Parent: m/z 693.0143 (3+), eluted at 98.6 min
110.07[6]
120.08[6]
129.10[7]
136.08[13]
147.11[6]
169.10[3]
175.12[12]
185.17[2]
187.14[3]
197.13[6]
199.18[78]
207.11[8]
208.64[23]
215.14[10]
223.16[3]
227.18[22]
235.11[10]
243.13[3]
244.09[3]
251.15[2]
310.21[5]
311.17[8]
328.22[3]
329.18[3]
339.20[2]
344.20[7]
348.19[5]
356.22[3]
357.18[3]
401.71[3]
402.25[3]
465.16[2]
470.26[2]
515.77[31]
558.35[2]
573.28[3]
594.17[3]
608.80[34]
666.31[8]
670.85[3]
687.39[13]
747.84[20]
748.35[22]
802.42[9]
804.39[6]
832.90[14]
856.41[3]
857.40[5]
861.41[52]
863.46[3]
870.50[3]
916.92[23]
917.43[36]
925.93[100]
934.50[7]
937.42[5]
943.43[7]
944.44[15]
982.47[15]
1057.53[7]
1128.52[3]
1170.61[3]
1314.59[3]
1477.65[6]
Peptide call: IIEGGIYDADLN[Deamidated]DERVQR
Match probability: 99%
Close rivals: -
Chemical formula: C88H141N25O33
Theoretical neutral mass: 2076.0124 Da
Error: +4.2 ppm
Species: Homo sapiens
Assignments:
y(16)++ 925.93
a(2) 199.18
y(15)++ 861.41
y(16)-H2O++ iso1 917.43
y(10)++ 608.80
y(8)++ 515.77
y(16)-H2O++ 916.92
b(2) 227.18
y(12)++ iso1 748.35
y(12)++ 747.84
y(17)++ 982.47
y(14)++ 832.90
y(5) 687.39
imm. Y 136.08
y(1) 175.12
internal-IE-CO 215.14
y(6) 802.42
y(11)++ 666.31
y(5)++ 344.20
b(17)-NH3++ 943.43
y(12)-NH3 1477.65
y(13)++ 804.39
internal-IEGG 357.18
y(11)-NH3 1314.59
y(6)++ 401.71
y(9)-NH3 1128.52
y(9)++ 573.28
y(3) 402.25
a(3) 328.22
b(3) 356.22
internal-EGG 244.09
internal-IE 243.13
y(4) 558.35
b(5) 470.26
internal-YDAD 465.16

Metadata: Species of origin: Homo sapiens. Conditions of this sample: material: stimulated saliva; extract: LysC and trypsin digest; method: nano-LC C18 reversed phase, Q Exactive HF, top12 DDA HCD. The digest was prepared with trypsin. Precursor fragmentation: HCD.